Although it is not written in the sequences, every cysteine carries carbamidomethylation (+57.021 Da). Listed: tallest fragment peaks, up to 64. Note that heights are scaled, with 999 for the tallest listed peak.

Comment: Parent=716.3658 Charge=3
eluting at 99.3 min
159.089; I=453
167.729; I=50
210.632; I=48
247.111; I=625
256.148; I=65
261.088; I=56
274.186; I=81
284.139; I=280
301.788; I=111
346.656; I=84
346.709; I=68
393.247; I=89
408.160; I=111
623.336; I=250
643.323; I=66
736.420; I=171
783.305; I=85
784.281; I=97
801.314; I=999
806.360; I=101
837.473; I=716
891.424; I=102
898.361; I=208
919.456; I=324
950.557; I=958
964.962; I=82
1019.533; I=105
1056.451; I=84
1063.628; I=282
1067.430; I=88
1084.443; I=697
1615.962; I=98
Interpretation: HSAFENDPWILTLTEFVK (confidence 0.90)
Modifications: none; Backbone bonds with an ion: 8 of 17; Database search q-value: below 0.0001; Observed mass: 2146.076 Da
What each peak is: {"y3": 393.247, "y5": 623.336, "y6": 736.420, "y7": 837.473, "y8": 950.557, "y9": 1063.628, "b7": 801.314, "b8": 898.361, "b9": 1084.443, "b7-18": 783.305, "b7-17": 784.281, "b9-17": 1067.430, "a9": 1056.451, "internal-PW": 284.139, "Imm-W": 159.089}

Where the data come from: Organism(s): Sordaria macrospora. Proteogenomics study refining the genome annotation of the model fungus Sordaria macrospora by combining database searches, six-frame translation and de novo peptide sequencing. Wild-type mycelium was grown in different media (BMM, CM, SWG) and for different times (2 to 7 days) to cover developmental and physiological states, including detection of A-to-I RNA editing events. Recorded for this sample: strain: R19027 (wild type); genotype: wild type; genome: PRJNA391581; material: mycelium; time: 7 days; medium: BMM liquid medium; method: trypsin digestion, pH 8. Proteolysis: trypsin.